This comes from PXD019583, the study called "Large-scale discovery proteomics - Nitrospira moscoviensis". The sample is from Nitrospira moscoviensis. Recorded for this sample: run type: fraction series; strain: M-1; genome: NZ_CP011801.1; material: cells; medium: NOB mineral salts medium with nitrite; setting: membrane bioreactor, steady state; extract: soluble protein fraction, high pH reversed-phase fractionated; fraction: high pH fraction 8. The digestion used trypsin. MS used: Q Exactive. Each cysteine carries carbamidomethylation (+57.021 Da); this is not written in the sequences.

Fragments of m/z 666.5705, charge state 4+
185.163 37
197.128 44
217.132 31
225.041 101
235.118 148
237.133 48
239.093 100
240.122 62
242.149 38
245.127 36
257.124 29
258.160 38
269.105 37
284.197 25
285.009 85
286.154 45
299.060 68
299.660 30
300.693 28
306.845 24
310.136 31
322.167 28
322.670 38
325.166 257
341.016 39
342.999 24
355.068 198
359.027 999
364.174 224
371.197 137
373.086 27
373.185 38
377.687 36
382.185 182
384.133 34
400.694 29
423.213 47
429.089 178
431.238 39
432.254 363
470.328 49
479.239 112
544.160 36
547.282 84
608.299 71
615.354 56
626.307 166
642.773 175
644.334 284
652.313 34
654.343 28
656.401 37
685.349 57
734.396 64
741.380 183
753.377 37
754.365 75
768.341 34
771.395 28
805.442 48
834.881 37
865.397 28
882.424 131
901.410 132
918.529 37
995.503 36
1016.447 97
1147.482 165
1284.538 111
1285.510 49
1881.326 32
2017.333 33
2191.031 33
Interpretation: HPFPFQQLVWVHMDCPPDGSLR [confident]
Precursor mass error: -1.7 ppm
Bonds covered: 15 of 21
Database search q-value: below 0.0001
Residues whose order the peaks leave open: H1-P2, V9-V11, G19-R22
Fragment matches:
217.132  internal PF-CO
235.118  b2
237.133  internal VH
240.122  b4²⁺
242.149  internal QL
245.127  internal PF
257.124  internal QQ
258.160  internal VW-CO
269.105  internal HM
286.154  internal VW
310.136  internal PPD
322.670  y6²⁺
364.174  b3-H2O
371.197  y7²⁺
373.185  internal PFQ
377.687  b6²⁺
382.185  b3
384.133  internal HMD
423.213  internal WVH
432.254  y4
479.239  b4
544.160  internal HMDC
547.282  y5
608.299  b5-H2O
626.307  b5
642.773  y11²⁺
644.334  y6
741.380  y7
754.365  b6
834.881  y14²⁺
865.397  b7-NH3
882.424  b7
901.410  y8
995.503  b8
1016.447  y9
1147.482  y10
1284.538  y11